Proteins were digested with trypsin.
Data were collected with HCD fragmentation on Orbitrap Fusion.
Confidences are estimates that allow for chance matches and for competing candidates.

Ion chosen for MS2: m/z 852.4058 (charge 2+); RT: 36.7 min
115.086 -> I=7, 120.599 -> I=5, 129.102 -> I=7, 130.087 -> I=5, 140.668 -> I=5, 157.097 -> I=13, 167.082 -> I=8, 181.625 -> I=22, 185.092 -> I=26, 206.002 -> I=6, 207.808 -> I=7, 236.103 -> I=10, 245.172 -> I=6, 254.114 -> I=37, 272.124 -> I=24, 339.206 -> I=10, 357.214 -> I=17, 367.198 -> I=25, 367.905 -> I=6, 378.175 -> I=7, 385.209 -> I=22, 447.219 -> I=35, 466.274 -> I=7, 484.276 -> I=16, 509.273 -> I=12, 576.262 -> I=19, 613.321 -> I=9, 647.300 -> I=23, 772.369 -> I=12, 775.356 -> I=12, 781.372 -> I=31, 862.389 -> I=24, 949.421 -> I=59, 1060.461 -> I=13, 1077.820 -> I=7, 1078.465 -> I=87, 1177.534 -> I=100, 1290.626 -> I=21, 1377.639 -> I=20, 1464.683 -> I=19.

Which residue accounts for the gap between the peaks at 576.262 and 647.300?
With a residue mass of 71.037, alanine (A) matches the gap of 71.038.

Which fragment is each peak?
mz,ion
115.09,a2
129.10,y1-H2O
130.09,y1-NH3
157.10,PS-CO internal
167.08,PS-H2O internal
185.09,PS internal
254.11,PSS-H2O internal
272.12,PSS internal
385.21,PSSI internal
447.22,y5
484.28,PSSIV internal
509.27,b6-H2O
576.26,y6
613.32,PSSIVE internal
647.30,y7
772.37,y16-H2O^2
775.36,y8
781.37,y16^2
862.39,y9
949.42,y10
1060.46,y11-H2O
1078.47,y11
1177.53,y12
1290.63,y13
1377.64,y14
1464.68,y15

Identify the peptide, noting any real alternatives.
  AAPSSIVESSQAEGGGEK, probability 99%

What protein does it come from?
Brefeldin A-inhibited guanine nucleotide-exchange protein 5 (BIG5, F4IXW2), residues 43 to 60; it is shared, with other genes numbering 4.

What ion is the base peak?
The ion y12 gives the peak at m/z 1177.534; it corresponds to the last 12 residues (VESSQAEGGGEK), charge 1+.